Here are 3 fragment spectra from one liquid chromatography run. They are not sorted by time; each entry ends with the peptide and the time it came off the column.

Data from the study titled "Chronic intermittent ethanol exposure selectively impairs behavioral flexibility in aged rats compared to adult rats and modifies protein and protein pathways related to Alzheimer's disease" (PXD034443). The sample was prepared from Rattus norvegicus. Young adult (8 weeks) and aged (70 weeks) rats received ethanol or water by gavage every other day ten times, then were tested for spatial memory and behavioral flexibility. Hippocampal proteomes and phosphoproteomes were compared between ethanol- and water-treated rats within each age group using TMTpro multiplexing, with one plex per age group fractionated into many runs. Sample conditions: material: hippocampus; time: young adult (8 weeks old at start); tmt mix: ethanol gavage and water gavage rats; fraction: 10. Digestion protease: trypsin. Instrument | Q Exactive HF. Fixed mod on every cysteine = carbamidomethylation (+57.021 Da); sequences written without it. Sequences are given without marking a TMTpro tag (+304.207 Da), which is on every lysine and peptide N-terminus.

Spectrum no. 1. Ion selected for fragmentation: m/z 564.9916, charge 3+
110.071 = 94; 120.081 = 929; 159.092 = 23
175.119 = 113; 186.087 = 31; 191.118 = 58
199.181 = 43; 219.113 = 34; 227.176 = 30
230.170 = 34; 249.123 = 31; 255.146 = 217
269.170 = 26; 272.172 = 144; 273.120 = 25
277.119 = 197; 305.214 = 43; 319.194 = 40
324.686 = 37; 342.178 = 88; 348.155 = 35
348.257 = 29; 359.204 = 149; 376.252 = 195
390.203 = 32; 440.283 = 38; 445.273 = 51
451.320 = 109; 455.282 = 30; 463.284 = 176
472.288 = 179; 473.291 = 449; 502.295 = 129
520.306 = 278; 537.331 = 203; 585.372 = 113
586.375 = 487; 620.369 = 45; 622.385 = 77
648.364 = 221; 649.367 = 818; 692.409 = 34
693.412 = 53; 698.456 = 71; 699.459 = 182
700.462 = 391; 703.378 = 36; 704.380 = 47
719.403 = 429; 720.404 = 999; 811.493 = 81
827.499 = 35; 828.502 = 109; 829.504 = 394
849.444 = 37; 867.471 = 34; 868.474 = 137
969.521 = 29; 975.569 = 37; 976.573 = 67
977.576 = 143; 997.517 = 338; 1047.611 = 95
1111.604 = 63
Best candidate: ASGQAFELILSPR - 99%
Interpreted peaks:
m/z 120.081: immonium F
m/z 175.119: y1
m/z 255.146: y2-NH3
m/z 272.172: y2
m/z 273.120: int(SGQ)
m/z 305.214: whole tag
m/z 342.178: y3-NH3
m/z 348.155: int(AFE)
m/z 348.257: a1
m/z 359.204: y3
m/z 376.252: b1
m/z 390.203: int(FEL)
m/z 445.273: b2-H2O
m/z 463.284: b2
m/z 472.288: y4
m/z 502.295: b3-H2O
m/z 520.306: b3
m/z 585.372: y5
m/z 620.369: a4
m/z 648.364: b4
m/z 698.456: y6
m/z 719.403: b5
m/z 827.499: y7
m/z 849.444: b6-NH3
Eluted at 84.4 min

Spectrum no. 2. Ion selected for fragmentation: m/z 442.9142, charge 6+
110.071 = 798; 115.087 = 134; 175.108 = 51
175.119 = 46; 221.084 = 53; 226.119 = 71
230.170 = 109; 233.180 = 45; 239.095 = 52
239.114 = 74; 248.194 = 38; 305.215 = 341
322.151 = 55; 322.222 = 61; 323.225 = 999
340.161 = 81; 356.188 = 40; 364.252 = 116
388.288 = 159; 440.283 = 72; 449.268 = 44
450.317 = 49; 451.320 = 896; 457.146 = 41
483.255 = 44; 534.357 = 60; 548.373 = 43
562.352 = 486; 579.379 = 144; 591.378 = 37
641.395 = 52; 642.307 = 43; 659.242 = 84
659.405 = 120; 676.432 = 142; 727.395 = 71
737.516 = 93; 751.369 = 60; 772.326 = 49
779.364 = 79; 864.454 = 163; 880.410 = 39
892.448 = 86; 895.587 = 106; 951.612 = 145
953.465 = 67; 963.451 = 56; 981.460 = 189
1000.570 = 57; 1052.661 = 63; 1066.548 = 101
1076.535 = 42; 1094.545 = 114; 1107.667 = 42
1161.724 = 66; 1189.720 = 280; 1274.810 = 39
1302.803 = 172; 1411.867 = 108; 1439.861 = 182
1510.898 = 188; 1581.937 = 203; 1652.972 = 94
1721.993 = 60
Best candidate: KVDTHIHAAACM[Oxidation]NQK - 99%
Interpreted peaks:
m/z 110.071: immonium H
m/z 239.114: int(TH)
m/z 305.215: whole tag
m/z 451.320: y1
m/z 562.352: y2-NH3
m/z 579.379: y2
m/z 737.516: b1
m/z 951.612: b3
m/z 1052.661: b4
m/z 1161.724: a5
m/z 1189.720: b5
m/z 1274.810: a6
m/z 1302.803: b6
m/z 1411.867: a7
m/z 1439.861: b7
m/z 1510.898: b8
m/z 1581.937: b9
m/z 1652.972: b10
Eluted at 33.5 min

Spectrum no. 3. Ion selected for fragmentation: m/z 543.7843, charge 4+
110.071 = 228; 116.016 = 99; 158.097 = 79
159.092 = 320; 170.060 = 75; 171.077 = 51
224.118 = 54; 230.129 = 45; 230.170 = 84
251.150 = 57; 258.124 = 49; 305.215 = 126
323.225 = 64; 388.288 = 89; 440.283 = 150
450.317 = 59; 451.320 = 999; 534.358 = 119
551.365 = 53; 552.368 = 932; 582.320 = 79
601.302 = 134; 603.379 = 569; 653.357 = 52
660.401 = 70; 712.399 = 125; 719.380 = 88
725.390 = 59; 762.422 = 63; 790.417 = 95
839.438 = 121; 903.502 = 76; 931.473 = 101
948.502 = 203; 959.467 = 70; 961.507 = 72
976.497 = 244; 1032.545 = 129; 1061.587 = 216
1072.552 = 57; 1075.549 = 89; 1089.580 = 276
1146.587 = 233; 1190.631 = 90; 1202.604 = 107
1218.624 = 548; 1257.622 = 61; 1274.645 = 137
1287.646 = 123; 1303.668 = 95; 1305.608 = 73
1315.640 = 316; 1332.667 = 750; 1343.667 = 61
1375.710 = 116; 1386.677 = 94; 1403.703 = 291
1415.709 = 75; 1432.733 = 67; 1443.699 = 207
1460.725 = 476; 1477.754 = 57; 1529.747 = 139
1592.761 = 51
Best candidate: WANYHLENAGCTK - 99%
Interpreted peaks:
m/z 110.071: immonium H
m/z 159.092: immonium W
m/z 251.150: int(HL)
m/z 305.215: whole tag
m/z 451.320: y1
m/z 534.358: y2-H2O
m/z 552.368: y2
m/z 601.302: b7-NH3²⁺
m/z 712.399: y3
m/z 839.438: b4
m/z 948.502: a5
m/z 959.467: b5-NH3
m/z 976.497: b5
m/z 1061.587: a6
m/z 1072.552: b6-NH3
m/z 1089.580: b6
m/z 1190.631: a7
m/z 1218.624: b7
m/z 1315.640: b8-NH3
m/z 1332.667: b8
m/z 1375.710: a9
m/z 1386.677: b9-NH3
m/z 1403.703: b9
m/z 1432.733: a10
m/z 1443.699: b10-NH3
m/z 1460.725: b10
Eluted at 42.1 min